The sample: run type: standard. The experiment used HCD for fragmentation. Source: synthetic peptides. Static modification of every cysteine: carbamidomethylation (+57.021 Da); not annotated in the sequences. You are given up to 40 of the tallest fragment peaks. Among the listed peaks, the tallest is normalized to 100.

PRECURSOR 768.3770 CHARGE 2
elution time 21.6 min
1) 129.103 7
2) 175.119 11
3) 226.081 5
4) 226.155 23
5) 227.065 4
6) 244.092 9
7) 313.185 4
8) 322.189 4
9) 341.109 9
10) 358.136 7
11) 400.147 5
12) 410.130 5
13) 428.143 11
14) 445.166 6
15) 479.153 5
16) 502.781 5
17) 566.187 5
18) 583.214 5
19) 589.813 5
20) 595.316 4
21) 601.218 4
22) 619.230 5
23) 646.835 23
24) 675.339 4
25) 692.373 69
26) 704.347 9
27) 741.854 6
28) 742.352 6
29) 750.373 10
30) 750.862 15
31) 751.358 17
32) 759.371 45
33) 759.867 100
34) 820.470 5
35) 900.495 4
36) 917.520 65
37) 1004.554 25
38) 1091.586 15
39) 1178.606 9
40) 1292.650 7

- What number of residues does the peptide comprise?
  14 residues.

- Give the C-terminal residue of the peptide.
  The residue is arginine (R).

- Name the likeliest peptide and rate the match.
  QDNSSSPKPSSVFR 0.99

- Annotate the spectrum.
  p-NH3^2 at 759.867, y6 at 692.373, y8 at 917.520, p-H2O^2 at 759.371, y9 at 1004.554, int. PK at 226.155, y12^2 at 646.835, y10 at 1091.586, y1 at 175.119, b4-NH3 at 428.143, b2 at 244.092, b3-NH3 at 341.109, y11 at 1178.606, y13^2 at 704.347, y12 at 1292.650, b3 at 358.136, b4 at 445.166, y9^2 at 502.781, b2-H2O at 226.081, y7 at 820.470, y11^2 at 589.813, b6 at 619.230, b6-H2O at 601.218, y8-NH3 at 900.495, y2 at 322.189, y5 at 595.316, int. SPK at 313.185, b2-NH3 at 227.065, y6-NH3 at 675.339

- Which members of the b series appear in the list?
  b2, b3, b4 and b6.

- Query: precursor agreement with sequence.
  From the calculated m/z, 768.3761, an error of +1.2 ppm follows.

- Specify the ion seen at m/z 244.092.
  Peak m/z 244.092 -> b2: the first 2 residues (QD), charge 1+.

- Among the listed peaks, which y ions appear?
  y1, y2, y5, y6, y7, y8, y9, y10, y11, y12 and y13.